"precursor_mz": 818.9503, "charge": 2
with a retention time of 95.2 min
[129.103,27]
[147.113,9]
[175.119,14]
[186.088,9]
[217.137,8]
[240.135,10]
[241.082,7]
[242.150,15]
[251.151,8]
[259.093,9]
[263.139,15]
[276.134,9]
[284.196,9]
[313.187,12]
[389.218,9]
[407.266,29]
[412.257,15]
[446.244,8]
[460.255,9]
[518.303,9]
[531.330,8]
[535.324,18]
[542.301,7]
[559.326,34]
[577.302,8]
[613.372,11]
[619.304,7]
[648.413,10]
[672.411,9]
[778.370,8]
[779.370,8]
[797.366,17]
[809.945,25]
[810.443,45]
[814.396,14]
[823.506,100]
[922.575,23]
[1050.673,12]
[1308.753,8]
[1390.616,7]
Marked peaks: 175.119 is y1 +R | 613.372 is y5 | 823.506 is y7 +PL | 412.257 is y7^2+ | 922.575 is y8 +V | 1050.673 is y9 +K | 1308.753 is y11 +EE | 814.396 is b7 | 797.366 is b7-17 | 809.945 is precursor-18^2+ | 810.443 is precursor-17^2+ | 241.082 is EE-18 internal | 259.093 is EE internal | 407.266 is VPLP internal
Interpretation: QAEEEKVPLPELVR
How sure: 90%
Formula: C72H121N19O24
Monoisotopic mass: 1635.8832 Da
Precursor mass error: +1.7 ppm
Backbone bonds with an ion: 6 of 13
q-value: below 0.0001
Precursor neutral mass: 1635.886 Da

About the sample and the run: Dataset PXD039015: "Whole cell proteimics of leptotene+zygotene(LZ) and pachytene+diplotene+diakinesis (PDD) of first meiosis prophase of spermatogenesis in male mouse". The sample material stems from Mus musculus. The digestion used trypsin. The mass spectrometer used was Q Exactive Plus, with HCD as the fragmentation method.